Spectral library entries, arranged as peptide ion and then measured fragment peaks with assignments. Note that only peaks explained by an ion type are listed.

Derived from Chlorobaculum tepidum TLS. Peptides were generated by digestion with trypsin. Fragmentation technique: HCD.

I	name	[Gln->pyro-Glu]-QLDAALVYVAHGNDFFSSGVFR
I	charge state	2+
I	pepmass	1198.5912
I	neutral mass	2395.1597
m/z | Relative % | Annotation
:-: | :-: | :-:
213.160 | 5.91 | LV internal
229.118 | 5.81 | LD internal
340.150 | 17.37 | b3+
383.193 | 13.20 | a4+
411.187 | 65.62 | b4+
482.224 | 100.00 | b5+
595.309 | 54.74 | b6+
685.317 | 16.58 | y12++
694.376 | 21.26 | b7+
946.477 | 29.25 | y8+
1232.568 | 37.72 | y11+
1369.624 | 40.23 | y12+
1440.661 | 37.52 | y13+
1539.723 | 13.11 | y14+
1540.732 | 14.64 | y14+ M+1
1702.792 | 22.83 | y15+
1703.805 | 29.22 | y15+ M+1
1801.861 | 6.87 | y16+
ID confidence: high, 99%

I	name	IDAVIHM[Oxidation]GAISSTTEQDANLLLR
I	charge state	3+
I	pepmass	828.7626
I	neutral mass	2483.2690
m/z | Relative % | Annotation
:-: | :-: | :-:
201.123 | 15.67 | a2+
229.118 | 37.30 | b2+
288.203 | 34.11 | y2+
300.155 | 31.47 | b3+
401.289 | 19.10 | y3+
413.160 | 17.91 | HM[Oxidation]GA internal
699.451 | 100.00 | y6+
814.477 | 70.36 | y7+
896.469 | 14.89 | a9+
924.457 | 41.16 | b9+
942.537 | 67.92 | y8+
1053.571 | 22.49 | y9-H2O+
1071.574 | 32.67 | y9+
1172.627 | 18.84 | y10+
1447.740 | 18.68 | y13+
1448.739 | 19.78 | y13+ M+1
ID confidence: high, 99%

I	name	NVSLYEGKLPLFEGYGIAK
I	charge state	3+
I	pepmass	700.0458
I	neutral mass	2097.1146
m/z | Relative % | Annotation
:-: | :-: | :-:
186.123 | 100.00 | a2+
197.092 | 7.89 | b2-NH3+
201.123 | 20.14 | y2-NH3+
214.118 | 35.68 | b2+
218.150 | 15.83 | y2+
283.140 | 20.14 | b3-H2O+
301.151 | 8.76 | b3+
388.255 | 11.47 | y4+
428.251 | 8.84 | EGKL internal
478.230 | 10.52 | YEGK internal
591.313 | 13.33 | y6-NH3+
608.340 | 12.37 | y6+
884.451 | 19.83 | y8+
943.006 | 14.07 | y17++
1094.589 | 74.38 | y10+
1207.665 | 19.71 | y11+
1392.792 | 13.15 | y13+
ID confidence: high, 99%

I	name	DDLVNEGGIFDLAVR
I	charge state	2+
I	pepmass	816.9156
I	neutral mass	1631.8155
m/z | Relative % | Annotation
:-: | :-: | :-:
185.128 | 6.30 | LA internal
201.123 | 13.18 | DL-CO internal
214.117 | 6.27 | VN internal
229.118 | 13.82 | DL internal
231.061 | 14.94 | b2+
244.094 | 10.90 | NE internal
274.186 | 5.94 | y2+
316.151 | 12.60 | a3+
344.145 | 51.12 | b3+
345.226 | 7.23 | y3+
357.175 | 6.23 | EGGI internal
376.189 | 10.52 | IFD internal
443.215 | 7.08 | b4+
458.308 | 40.26 | y4+
720.403 | 29.71 | y6+
833.484 | 12.83 | y7+
890.507 | 21.46 | y8+
947.529 | 76.37 | y9+
1076.573 | 31.18 | y10+
1173.588 | 10.88 | y11-NH3+
1190.615 | 100.00 | y11+
1289.680 | 13.51 | y12+
ID confidence: high, 99%